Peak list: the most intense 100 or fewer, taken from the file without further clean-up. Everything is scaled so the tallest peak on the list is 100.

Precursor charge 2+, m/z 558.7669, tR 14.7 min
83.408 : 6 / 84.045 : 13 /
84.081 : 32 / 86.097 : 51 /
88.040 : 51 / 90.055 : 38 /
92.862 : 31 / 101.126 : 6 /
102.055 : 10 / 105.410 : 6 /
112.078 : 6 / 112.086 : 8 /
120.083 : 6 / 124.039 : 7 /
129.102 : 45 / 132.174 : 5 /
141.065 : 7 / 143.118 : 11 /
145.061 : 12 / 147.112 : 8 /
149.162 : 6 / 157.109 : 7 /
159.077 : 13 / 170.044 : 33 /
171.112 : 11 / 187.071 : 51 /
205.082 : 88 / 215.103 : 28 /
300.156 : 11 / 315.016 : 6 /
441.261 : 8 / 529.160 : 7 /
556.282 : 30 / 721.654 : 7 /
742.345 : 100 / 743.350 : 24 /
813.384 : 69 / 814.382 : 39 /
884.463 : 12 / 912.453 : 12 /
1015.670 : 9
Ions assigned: y1 +A = 90.055; y2 +D = 205.082; b4 = 441.261; b5 +D = 556.282; b7 +AD = 742.345; b8 +A = 813.384; b9 +V = 912.453; y2-H2O = 187.071; a9 = 884.463; int(AV-CO) = 143.118; int(AV) = 171.112; int(VD) = 215.103; imm. Q-NH3 = 84.045; imm. D = 88.040; imm. R-NH3 = 112.086; b7 M+1 = 743.350; b8 M+1 = 814.382
Top candidate: RQGVDADAVDA (secure, 99%)
Modified residues: none
Bonds covered: 6 of 10
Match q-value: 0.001
Measured neutral mass: 1115.519 Da
Residues whose order the peaks leave open: R1-V4, A6-D7

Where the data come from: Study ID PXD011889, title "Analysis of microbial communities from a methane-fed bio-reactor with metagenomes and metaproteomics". Protease for the digest: trypsin. The peptide ions were fragmented by HCD; the mass spectrometer was Q Exactive Plus.